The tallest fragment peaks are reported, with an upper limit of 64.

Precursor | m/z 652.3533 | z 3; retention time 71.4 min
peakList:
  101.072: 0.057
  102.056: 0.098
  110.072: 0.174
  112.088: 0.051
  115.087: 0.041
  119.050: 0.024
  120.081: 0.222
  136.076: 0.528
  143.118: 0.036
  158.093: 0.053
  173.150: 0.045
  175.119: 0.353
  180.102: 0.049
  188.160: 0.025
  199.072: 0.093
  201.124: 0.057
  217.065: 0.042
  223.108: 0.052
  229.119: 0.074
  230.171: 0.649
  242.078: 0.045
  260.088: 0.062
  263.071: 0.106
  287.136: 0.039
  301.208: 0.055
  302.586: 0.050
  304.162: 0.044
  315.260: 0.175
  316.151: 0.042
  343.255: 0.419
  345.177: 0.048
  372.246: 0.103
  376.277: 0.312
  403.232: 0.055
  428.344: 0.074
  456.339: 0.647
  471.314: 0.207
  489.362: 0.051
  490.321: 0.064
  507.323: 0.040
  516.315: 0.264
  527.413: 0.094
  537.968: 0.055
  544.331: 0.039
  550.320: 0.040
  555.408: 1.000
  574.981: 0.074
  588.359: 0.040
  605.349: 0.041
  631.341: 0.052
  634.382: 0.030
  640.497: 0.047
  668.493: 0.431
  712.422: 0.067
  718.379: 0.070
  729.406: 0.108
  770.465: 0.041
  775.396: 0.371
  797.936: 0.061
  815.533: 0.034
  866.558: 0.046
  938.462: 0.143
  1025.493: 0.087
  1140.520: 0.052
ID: [+229.1629]-IIVIM[+15.9949]DSYGSDLVER, probability 0.99
Modified residues: a TMT 6/10/11-plex tag on the N-terminus and oxidation on M5
Elemental formula: C83[13C]4H144N19[15N]O28S
Theoretical neutral mass: 1954.0284 Da
Bond coverage: 14 of 14
Protein match: Long-chain-fatty-acid--CoA ligase 1 (Acsl1, P41216)
Residues: 224-238
Stretches of unproven order: none
Fragment ions: y1+ (175.119), y2+ (304.162), y3+ (403.232), y4+ (516.315), y5+ (631.341), y6+ (718.379), y7+ (775.396), y8+ (938.462), y9+ (1025.493), y10+ (1140.520), b1+ (343.255), b2+ (456.339), b3+ (555.408), b4+ (668.493), b5+ (815.533), y1-NH3+ (158.093), y2-NH3+ (287.136), b6-CH4SO+ (866.558), a1+ (315.260), a2+ (428.344), a3+ (527.413), a4+ (640.497), internal DL-CO (201.124), internal DL (229.119), internal GSD-H2O (242.078), internal GSD (260.088), internal M[+15.9949]D (263.071), internal SDL (316.151), immonium E (102.056), immonium R-NH3 (112.088), immonium Y (136.076), intact tag (230.171)

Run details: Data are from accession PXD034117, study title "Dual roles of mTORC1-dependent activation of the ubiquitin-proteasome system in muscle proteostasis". Derived from Mus musculus. Experimental condition: material: skeletal muscle. The peptides result from digestion with trypsin. Instrument = Q Exactive HF.